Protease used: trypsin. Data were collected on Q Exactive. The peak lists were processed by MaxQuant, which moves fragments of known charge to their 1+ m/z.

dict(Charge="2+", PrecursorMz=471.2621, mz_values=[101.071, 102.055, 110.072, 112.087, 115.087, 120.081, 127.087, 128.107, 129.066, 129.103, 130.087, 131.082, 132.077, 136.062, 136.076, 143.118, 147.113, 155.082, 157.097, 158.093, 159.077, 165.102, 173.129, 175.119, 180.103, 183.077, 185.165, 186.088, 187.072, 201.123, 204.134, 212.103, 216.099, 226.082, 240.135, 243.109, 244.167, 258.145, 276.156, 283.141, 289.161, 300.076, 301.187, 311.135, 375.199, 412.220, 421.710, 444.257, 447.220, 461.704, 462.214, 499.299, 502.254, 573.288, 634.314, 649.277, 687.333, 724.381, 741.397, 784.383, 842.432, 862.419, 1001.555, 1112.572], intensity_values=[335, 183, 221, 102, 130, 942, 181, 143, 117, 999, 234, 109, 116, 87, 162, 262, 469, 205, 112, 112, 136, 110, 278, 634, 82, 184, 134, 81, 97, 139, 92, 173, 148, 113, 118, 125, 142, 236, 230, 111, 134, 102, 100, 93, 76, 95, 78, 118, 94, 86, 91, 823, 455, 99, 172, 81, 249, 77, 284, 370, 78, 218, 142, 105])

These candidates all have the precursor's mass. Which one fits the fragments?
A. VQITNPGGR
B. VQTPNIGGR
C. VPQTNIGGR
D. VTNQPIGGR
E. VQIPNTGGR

VTNQPIGGR, labeled D.

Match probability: 0.99
Peak labels: 101.071 = imm(Q), 112.087 = imm(R-NH3), 158.093 = y1-NH3, 173.129 = a2, 175.119 = y1, 201.123 = b2, 289.161 = y3, 499.299 = y5, 724.381 = y7-NH3, 741.397 = y7